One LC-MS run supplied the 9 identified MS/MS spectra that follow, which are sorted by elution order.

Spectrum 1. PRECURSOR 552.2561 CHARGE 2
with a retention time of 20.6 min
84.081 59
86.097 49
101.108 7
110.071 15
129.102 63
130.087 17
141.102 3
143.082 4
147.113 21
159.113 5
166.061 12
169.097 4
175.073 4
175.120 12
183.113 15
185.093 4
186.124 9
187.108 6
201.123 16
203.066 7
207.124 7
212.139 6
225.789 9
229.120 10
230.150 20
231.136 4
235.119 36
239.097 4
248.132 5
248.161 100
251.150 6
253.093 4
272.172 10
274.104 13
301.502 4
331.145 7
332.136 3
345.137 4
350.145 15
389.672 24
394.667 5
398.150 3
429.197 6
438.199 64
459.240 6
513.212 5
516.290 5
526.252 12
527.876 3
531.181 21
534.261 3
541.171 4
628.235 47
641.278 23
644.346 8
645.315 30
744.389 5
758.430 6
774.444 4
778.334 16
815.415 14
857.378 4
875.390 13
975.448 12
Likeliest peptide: IDPHDYDTK
Posterior probability: 99%
PTMs: none | Share of listed intensity explained: 72% | From protein: Translation initiation factor IF-3 (infC, A0ABY6I2H1) | Protein positions: 117-125 | Residues the ladder does not order: I1-D2, Y6-D7
Interpreted peaks: 84.081 imm(K-NH3), 86.097 imm(L/I), 101.108 imm(K), 110.071 imm(H), 129.102 y1-H2O, 130.087 y1-NH3, 147.113 y1, 201.123 a2, 207.124 internal PH-CO, 229.120 b2, 230.150 y2-H2O, 231.136 y2-NH3, 235.119 internal PH, 248.161 y2, 253.093 internal HD, 350.145 internal DPH, 389.672 y6^2, 429.197 y7-H2O^2, 438.199 y7^2, 513.212 internal PHDY, 526.252 y4, 531.181 internal HDYD, 628.235 internal PHDYD, 641.278 y5, 778.334 y6, 857.378 y7-H2O, 875.390 y7

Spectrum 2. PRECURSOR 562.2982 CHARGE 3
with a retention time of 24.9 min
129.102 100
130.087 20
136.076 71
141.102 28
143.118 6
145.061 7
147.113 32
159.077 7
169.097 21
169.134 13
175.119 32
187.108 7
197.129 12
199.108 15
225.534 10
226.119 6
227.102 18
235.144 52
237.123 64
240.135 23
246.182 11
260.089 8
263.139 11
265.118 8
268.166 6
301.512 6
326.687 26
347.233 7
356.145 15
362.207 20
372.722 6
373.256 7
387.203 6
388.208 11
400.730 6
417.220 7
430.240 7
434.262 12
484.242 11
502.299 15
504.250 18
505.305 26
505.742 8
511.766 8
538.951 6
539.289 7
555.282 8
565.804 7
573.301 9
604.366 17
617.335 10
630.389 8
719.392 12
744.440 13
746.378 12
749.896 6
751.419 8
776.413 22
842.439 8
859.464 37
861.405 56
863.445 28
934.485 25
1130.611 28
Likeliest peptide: APEEKPVASGDVASTVK
Posterior probability: 99%
PTMs: none | Share of listed intensity explained: 40% | Residues the ladder does not order: A1-P2, E3-K5, P6-V7
Interpreted peaks: 129.102 y1-H2O, 130.087 y1-NH3, 141.102 a2, 147.113 y1, 169.097 b2, 246.182 y2, 260.089 internal SGD, 268.166 internal PVA, 347.233 y3, 356.145 internal PEE, 434.262 y4, 484.242 internal PEEK, 505.305 y5, 555.282 b5, 565.804 y12^2, 604.366 y6, 719.392 y7, 749.896 y15-H2O^2, 776.413 y8, 863.445 y9, 934.485 y10, 1130.611 y12

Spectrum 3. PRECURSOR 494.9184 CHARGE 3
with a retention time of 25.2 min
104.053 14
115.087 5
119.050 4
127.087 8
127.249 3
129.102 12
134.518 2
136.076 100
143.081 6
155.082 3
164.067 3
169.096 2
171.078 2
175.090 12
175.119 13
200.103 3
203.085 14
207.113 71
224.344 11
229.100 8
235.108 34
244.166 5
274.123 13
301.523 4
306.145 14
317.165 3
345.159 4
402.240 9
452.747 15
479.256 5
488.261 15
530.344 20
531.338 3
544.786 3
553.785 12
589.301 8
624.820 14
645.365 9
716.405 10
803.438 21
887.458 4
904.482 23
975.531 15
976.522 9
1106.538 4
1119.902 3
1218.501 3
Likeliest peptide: AYAAMATSADKGAVR
Posterior probability: 99%
PTMs: none | Share of listed intensity explained: 84% | From protein: Dihydroxy-acid dehydratase (ilvD, A0ABY6I9G1) | Protein positions: 597-611 | Residues the ladder does not order: A1-Y2, G12-V14
Interpreted peaks: 104.053 imm(M), 115.087 internal AA-CO, 136.076 imm(Y), 143.081 internal AA, 175.090 internal AM-CO, 175.119 y1, 203.085 internal AM, 207.113 a2, 235.108 b2, 274.123 internal AAM, 306.145 b3, 345.159 internal AAMA, 402.240 y4, 452.747 y9^2, 479.256 y10-H2O^2, 488.261 y10^2, 530.344 y5, 544.786 y11-H2O^2, 553.785 y11^2, 589.301 y12^2, 624.820 y13^2, 645.365 y6, 716.405 y7, 803.438 y8, 887.458 y9-NH3, 904.482 y9, 975.531 y10

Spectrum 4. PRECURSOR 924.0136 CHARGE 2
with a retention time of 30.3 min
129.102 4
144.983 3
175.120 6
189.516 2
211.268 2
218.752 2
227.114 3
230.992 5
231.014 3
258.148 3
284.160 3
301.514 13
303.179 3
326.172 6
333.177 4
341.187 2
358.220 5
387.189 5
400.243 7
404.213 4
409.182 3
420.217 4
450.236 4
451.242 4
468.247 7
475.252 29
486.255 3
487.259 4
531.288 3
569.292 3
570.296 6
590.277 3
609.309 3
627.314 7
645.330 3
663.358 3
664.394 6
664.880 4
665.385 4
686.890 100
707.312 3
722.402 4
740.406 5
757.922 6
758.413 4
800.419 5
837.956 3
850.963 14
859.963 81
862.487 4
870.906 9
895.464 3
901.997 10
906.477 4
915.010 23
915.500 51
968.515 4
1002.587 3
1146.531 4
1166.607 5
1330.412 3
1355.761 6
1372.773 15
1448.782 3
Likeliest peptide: SRRPLAPTPAPLDAAGEK
Posterior probability: 99%
PTMs: none | Share of listed intensity explained: 57% | From protein: Phosphoenolpyruvate carboxylase (ppc, A0ABY6I6E5) | Protein positions: 444-461 | Residues the ladder does not order: S1-R3, P4-A6, P7-T8, P9-A10, P11-L12, G16-E17
Interpreted peaks: 129.102 y1-H2O, 227.114 b2-NH3, 258.148 y2-H2O, 326.172 internal PLD, 333.177 y3, 387.189 y4-NH3, 400.243 b3, 404.213 y4, 468.247 internal PLDAA, 475.252 y5, 590.277 y6, 664.394 b6-NH3, 686.890 b13^2, 722.402 b14^2, 757.922 b15^2, 800.419 y8, 850.963 b17^2, 862.487 b8-NH3, 915.010 precursor-H2O^2, 915.500 precursor-NH3^2, 968.515 y10, 1166.607 y12, 1355.761 b13-NH3, 1372.773 b13

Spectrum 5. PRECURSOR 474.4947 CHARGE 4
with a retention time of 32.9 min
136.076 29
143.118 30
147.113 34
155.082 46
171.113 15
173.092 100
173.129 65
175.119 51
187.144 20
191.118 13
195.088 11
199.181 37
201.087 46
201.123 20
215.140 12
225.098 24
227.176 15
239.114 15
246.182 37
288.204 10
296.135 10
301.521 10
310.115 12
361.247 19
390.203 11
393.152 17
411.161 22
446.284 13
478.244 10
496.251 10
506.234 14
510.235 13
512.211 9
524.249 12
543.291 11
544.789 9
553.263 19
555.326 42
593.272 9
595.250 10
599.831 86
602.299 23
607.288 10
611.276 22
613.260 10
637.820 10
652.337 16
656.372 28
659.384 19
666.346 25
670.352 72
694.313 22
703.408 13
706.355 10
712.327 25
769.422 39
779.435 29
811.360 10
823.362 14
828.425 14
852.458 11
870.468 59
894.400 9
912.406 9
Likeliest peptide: AEVSHTADTITVDGHTIK
Posterior probability: 99%
PTMs: none | Share of listed intensity explained: 37% | From protein: Type I glyceraldehyde-3-phosphate dehydrogenase (gap, A0ABY6I3E6) | Protein positions: 57-74 | Residues the ladder does not order: A1-E2, V3-H5, T6-D8, G14-H15, T16-I17
Interpreted peaks: 147.113 y1, 173.092 a2, 201.087 b2, 296.135 internal GHT, 310.115 internal DGH, 361.247 y3, 411.161 internal DGHT, 496.251 a5, 506.234 b5-H2O, 524.249 b5, 555.326 y5, 607.288 b6-H2O, 652.337 y6-H2O, 670.352 y6, 769.422 y7, 811.360 b8, 852.458 y8-H2O, 870.468 y8, 894.400 b9-H2O, 912.406 b9

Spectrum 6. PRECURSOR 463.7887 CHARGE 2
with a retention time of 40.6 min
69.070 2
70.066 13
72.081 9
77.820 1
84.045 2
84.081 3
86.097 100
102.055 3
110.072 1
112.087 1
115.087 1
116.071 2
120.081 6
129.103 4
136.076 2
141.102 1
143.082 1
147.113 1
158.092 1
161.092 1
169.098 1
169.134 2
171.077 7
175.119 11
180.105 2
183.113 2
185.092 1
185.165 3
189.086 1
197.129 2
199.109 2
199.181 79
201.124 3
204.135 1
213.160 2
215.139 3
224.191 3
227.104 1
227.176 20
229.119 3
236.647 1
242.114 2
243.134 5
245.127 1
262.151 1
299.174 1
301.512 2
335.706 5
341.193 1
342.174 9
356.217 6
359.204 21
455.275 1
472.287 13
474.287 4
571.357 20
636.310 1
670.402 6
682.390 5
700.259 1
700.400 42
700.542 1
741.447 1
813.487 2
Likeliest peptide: LIEVLPSR
Posterior probability: 99%
PTMs: none | Share of listed intensity explained: 83% | Residues the ladder does not order: none
Interpreted peaks: 70.066 imm(P), 72.081 imm(V), 84.045 imm(E-H2O), 86.097 imm(L/I), 102.055 imm(E), 112.087 imm(R-NH3), 158.092 y1-NH3, 175.119 y1, 185.092 internal PS, 185.165 internal VL-CO, 199.181 a2, 201.124 internal EV-CO, 213.160 internal VL, 215.139 internal IE-CO, 227.176 b2, 229.119 internal EV, 236.647 y4^2, 243.134 internal IE, 245.127 y2-NH3, 262.151 y2, 341.193 y3-H2O, 342.174 y3-NH3, 356.217 b3, 359.204 y3, 455.275 precursor-NH3^2, 472.287 y4, 571.357 y5, 682.390 y6-H2O, 700.400 y6, 813.487 y7

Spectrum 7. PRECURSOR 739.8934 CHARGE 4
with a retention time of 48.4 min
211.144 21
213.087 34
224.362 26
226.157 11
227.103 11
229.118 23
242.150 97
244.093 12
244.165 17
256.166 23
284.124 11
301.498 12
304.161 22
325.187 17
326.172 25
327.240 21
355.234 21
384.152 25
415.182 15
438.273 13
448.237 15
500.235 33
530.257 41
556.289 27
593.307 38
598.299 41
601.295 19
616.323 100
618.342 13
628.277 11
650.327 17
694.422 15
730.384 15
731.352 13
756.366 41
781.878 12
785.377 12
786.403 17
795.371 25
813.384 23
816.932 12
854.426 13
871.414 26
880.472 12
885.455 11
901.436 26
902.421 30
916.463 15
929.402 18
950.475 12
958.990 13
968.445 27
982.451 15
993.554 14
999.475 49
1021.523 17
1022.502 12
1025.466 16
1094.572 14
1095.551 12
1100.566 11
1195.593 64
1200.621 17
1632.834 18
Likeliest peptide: VAALIDADPAMAGKPVAGIPVQHTDELEK
Posterior probability: 90%
PTMs: none | Share of listed intensity explained: 34% | From protein: Redox-sensing transcriptional repressor Rex (rex, A0ABY6I9N2) | Protein positions: 121-149 | Residues the ladder does not order: V1-A3, I5-D8, P9-K14, P15-I19, P20-V21, H23-K29
Interpreted peaks: 242.150 b3, 256.166 internal AAL, 284.124 internal ADP, 325.187 internal PVQ, 327.240 a4, 355.234 b4, 415.182 internal IDAD, 438.273 internal IPVQ, 500.235 y8^2, 556.289 internal PAMAGK, 598.299 y10^2, 816.932 y15^2, 871.414 y7, 982.451 y8-NH3, 999.475 y8, 1094.572 y21^2, 1195.593 y10

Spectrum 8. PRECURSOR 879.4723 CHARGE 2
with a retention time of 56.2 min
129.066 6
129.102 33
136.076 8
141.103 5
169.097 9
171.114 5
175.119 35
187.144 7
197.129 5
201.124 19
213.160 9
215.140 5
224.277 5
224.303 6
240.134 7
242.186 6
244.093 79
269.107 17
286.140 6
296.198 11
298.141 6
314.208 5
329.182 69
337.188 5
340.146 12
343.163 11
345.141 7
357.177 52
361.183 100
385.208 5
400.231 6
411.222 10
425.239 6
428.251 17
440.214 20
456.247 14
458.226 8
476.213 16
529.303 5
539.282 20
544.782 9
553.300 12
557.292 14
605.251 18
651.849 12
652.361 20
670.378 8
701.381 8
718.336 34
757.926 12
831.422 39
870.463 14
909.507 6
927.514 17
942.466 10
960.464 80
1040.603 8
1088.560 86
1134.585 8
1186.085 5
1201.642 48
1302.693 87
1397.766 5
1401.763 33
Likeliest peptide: AGDIVTLKEILEDGER
Posterior probability: 99%
PTMs: none | Share of listed intensity explained: 82% | From protein: AAA ATPase forming ring-shaped complexes (arc, A0ABY6I318) | Protein positions: 155-170 | Residues the ladder does not order: A1-G2, G14-E15
Interpreted peaks: 129.066 b2, 175.119 y1, 187.144 internal TL-CO, 197.129 internal TL-H2O, 201.124 internal VT, 213.160 internal IV, 215.140 internal TL, 242.186 internal LK, 244.093 b3, 286.140 internal GDI, 296.198 internal IVT-H2O, 314.208 internal IVT, 329.182 a4, 357.177 b4, 361.183 y3, 385.208 internal GDIV, 428.251 a5, 456.247 b5, 476.213 y4, 529.303 a6, 539.282 b6-H2O, 544.782 y9^2, 557.292 b6, 605.251 y5, 651.849 y11^2, 652.361 b7-H2O, 670.378 b7, 701.381 y12^2, 718.336 y6, 757.926 y13^2, 831.422 y7, 870.463 precursor-H2O^2, 909.507 b9-H2O, 927.514 b9, 960.464 y8, 1040.603 b10, 1088.560 y9, 1201.642 y10, 1302.693 y11, 1401.763 y12

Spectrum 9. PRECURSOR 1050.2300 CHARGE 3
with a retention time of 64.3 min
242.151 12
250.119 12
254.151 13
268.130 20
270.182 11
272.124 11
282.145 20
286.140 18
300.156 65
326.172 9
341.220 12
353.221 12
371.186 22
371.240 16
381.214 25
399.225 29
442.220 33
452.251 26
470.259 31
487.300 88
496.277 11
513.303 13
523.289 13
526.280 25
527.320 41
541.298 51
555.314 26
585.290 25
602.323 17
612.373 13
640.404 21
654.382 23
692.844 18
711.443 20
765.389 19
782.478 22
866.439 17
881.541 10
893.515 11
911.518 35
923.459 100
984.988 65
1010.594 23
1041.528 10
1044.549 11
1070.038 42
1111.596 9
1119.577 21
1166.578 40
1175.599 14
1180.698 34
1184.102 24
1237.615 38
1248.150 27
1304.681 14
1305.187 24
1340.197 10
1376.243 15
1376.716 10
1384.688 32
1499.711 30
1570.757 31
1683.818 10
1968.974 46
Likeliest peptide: EAVVAALKEVGLPTSLADFADKGTYDAQLR
Posterior probability: 99%
PTMs: none | Share of listed intensity explained: 80% | Residues the ladder does not order: E1-V3, P13-S15, A27-R30
Interpreted peaks: 242.151 internal QL, 268.130 internal EVG-H2O, 270.182 internal AVV, 282.145 b3-H2O, 286.140 internal EVG, 300.156 b3, 341.220 internal AVVA, 381.214 b4-H2O, 399.225 b4, 452.251 b5-H2O, 470.259 b5, 487.300 y4, 513.303 a6, 523.289 b6-H2O, 526.280 y9^2, 541.298 b6, 585.290 internal PTSLAD, 602.323 y5, 654.382 b7, 692.844 y12^2, 765.389 y6, 782.478 b8, 866.439 y7, 893.515 b9-H2O, 911.518 b9, 923.459 y8, 984.988 y18^2, 1010.594 b10, 1041.528 y19^2, 1044.549 precursor-NH3^3, 1070.038 y20^2, 1119.577 y21^2, 1166.578 y10, 1180.698 b12, 1184.102 y22^2, 1237.615 y11, 1248.150 y23^2, 1304.681 y24^2, 1305.187 y24^2 13C, 1340.197 y25^2, 1384.688 y12, 1499.711 y13, 1570.757 y14, 1683.818 y15, 1968.974 y18

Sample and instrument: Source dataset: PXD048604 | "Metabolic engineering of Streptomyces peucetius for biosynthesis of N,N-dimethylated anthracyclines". The sample was prepared from Streptomyces peucetius subsp. caesius. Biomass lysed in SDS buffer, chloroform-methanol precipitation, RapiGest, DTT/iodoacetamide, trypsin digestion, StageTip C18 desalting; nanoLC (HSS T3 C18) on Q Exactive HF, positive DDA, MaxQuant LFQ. The peptides come from proteins digested with trypsin. MS instrument: Q Exactive HF | fragmentation: HCD.